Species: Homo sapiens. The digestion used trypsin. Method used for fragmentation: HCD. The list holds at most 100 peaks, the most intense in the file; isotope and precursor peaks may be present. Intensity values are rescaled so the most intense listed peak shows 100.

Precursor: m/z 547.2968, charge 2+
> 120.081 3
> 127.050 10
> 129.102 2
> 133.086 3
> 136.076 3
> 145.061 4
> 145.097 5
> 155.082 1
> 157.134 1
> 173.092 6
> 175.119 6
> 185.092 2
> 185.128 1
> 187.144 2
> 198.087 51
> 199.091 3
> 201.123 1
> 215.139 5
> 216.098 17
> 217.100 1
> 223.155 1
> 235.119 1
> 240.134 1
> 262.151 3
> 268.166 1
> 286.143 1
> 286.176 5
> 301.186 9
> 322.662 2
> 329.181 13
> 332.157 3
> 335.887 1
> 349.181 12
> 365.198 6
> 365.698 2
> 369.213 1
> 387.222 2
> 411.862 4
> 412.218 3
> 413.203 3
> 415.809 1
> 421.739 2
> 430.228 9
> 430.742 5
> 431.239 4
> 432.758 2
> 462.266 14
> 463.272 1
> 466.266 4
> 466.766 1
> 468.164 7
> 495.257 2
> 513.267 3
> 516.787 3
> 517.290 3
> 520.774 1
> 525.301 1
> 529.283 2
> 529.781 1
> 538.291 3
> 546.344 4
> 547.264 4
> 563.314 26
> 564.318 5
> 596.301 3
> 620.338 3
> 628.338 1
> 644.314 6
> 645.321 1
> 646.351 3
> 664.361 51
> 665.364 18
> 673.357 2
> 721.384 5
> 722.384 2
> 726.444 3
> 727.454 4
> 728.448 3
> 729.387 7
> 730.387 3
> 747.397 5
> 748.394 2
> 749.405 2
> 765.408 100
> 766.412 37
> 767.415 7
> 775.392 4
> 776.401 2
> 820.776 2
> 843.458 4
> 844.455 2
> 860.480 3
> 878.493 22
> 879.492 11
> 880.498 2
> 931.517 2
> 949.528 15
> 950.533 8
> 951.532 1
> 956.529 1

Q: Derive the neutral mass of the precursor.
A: Mass (neutral) 1092.579 Da, computed as (m/z − 1.00728) × 2.

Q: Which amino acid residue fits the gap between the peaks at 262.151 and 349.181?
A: gap=87.030; residue=serine (S); residue mass=87.032

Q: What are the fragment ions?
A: 175.119 = y1+, 262.151 = y2+, 349.181 = y3+, 462.266 = y4+, 563.314 = y5+, 664.361 = y6+, 765.408 = y7+, 878.493 = y8+, 949.528 = y9+, 145.061 = b1+, 216.098 = b2+, 329.181 = b3+, 430.228 = b4+, 332.157 = y3-NH3+, 646.351 = y6-H2O+, 747.397 = y7-H2O+, 860.480 = y8-H2O+, 430.742 = y8-H2O++, 931.517 = y9-H2O+, 466.266 = y9-H2O++, 198.087 = b2-H2O+, 412.218 = b4-H2O+, 513.267 = b5-H2O+, 301.186 = a3+, 538.291 = prec-H2O++, 157.134 = internal AL-CO, 185.128 = internal AL, 187.144 = internal LT-CO, 201.123 = internal IS, 215.139 = internal LT, 268.166 = internal ALT-H2O, 286.176 = internal ALT, 387.222 = internal ALTT, 199.091 = b2-H2O+ M+1, 217.100 = b2+ M+1, 463.272 = y4+ M+1, 466.766 = y9-H2O++ M+1, 564.318 = y5+ M+1, 665.364 = y6+ M+1, 748.394 = y7-H2O+ M+1, 766.412 = y7+ M+1, 767.415 = y7+ M+2, 879.492 = y8+ M+1, 880.498 = y8+ M+2, 950.533 = y9+ M+1, 951.532 = y9+ M+2

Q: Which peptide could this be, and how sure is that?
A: [+43.0058]-TALTTTISSR (confident, 99%)

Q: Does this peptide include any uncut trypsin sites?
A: There are none.

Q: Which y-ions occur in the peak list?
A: y1, y2, y3, y4, y5, y6, y7, y8 and y9.

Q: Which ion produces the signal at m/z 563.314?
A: That's y5+ at m/z 563.314, in other words the last 5 residues (TISSR), charge 1+.